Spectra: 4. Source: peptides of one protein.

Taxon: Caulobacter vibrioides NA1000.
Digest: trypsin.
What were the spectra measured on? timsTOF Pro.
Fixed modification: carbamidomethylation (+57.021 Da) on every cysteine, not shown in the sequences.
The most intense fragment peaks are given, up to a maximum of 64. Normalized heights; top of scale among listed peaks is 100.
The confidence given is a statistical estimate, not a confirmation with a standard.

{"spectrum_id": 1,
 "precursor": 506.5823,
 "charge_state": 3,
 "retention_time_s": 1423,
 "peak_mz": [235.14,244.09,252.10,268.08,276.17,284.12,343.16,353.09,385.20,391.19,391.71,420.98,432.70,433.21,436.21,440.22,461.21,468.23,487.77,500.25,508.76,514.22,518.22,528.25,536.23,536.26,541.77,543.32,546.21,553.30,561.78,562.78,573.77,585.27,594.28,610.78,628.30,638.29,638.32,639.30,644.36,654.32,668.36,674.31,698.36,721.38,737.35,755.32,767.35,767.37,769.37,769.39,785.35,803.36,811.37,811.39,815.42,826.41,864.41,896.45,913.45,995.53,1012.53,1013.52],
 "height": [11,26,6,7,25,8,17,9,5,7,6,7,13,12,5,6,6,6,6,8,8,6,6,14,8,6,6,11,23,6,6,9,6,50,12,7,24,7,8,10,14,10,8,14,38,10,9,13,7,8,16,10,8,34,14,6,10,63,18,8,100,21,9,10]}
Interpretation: YVDQVSGALGHDTR
Match probability: 99%
Runners-up: none
Assigned peaks:
235.14 a2
244.09 int DQ
276.17 y2
343.16 int VDQ
385.20 y7^2
391.19 y3
528.25 y4
561.78 y11-H2O^2
585.27 y5
628.30 y12^2
674.31 b6-H2O
698.36 y6
769.39 y7
803.36 b8-NH3
826.41 y8
913.45 y9
1012.53 y10
1013.52 y10+i

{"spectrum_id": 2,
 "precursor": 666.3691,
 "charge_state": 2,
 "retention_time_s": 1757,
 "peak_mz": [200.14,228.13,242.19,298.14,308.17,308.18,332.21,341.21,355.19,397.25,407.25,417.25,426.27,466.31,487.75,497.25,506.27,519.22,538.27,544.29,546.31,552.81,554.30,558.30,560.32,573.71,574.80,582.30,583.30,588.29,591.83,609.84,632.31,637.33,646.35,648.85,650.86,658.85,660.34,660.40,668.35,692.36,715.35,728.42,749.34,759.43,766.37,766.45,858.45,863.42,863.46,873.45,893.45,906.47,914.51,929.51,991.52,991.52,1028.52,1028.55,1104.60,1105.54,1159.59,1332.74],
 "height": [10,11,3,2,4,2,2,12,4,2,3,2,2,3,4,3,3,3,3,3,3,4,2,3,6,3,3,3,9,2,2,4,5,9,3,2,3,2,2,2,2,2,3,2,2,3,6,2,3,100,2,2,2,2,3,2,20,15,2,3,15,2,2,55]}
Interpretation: NIIKPEALYDR
Match probability: 99%
Runners-up: none
Assigned peaks:
200.14 a2
228.13 b2
242.19 int IK
298.14 int PEA
341.21 b3
487.75 y8-NH3^2
544.29 y9-NH3^2
552.81 y9^2
637.33 y5
749.34 y6-NH3
766.37 y6
766.45 b7
863.42 y7
991.52 y8
1104.60 y9

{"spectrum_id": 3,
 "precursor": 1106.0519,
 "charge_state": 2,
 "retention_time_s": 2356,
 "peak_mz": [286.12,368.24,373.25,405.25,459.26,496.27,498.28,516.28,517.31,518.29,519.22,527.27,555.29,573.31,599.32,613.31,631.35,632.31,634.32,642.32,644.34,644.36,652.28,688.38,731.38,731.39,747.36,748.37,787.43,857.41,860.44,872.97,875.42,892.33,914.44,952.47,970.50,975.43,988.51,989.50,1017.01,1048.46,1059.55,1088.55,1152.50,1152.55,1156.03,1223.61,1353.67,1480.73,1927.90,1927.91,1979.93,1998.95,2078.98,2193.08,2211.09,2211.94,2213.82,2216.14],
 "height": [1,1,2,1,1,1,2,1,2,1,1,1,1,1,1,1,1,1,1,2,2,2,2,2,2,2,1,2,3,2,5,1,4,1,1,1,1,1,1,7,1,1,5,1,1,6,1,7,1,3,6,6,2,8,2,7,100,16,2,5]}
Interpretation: VLATMQSGSLAYELDDGSVVR
Match probability: 99%
Runners-up: none
Assigned peaks:
373.25 y3
498.28 b5-H2O
516.28 b5
517.31 y5
644.34 b6
731.38 b7
747.36 y7
857.41 b9-H2O
860.44 y8
875.42 b9
970.50 b10-H2O
988.51 b10
989.50 y9
1059.55 b11
1152.55 y10
1223.61 y11
1480.73 y14
1927.90 y18
1998.95 y19
2211.09 precursor

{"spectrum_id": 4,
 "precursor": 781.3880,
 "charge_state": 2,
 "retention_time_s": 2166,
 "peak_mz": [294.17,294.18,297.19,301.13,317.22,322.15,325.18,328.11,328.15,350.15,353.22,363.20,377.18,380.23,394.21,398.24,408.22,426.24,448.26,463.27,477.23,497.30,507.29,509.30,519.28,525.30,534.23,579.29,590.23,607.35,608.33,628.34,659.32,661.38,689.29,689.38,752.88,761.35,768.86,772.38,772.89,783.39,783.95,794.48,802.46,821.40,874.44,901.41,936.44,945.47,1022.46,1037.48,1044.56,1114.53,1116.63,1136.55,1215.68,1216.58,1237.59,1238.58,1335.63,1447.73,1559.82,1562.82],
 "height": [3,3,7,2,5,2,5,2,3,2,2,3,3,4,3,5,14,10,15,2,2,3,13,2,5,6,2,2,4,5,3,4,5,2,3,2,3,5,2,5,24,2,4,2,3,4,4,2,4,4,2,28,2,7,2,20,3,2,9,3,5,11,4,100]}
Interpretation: GGPLTVTDCNVMLGK
Match probability: 99%
Runners-up: none
Assigned peaks:
297.19 a4
317.22 y3
325.18 b4
408.22 b5-H2O
426.24 b5
448.26 y4
507.29 b6-H2O
525.30 b6
608.33 b7-H2O
661.38 y6
752.88 y14^2
772.38 precursor-H2O^2
821.40 y7
901.41 b9
936.44 y8
1037.48 y9
1114.53 b11
1136.55 y10
1237.59 y11
1447.73 y13

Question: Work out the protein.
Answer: N-methylhydantoinase HyuB (CCNA_02454, A0A0H3C9T9).

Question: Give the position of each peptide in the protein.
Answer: NIIKPEALYDR (107-117), YVDQVSGALGHDTR (216-229), GGPLTVTDCNVMLGK (350-364), VLATMQSGSLAYELDDGSVVR (913-933).

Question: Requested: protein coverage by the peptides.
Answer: The covered part amounts to 61 of 1192 residues (5%).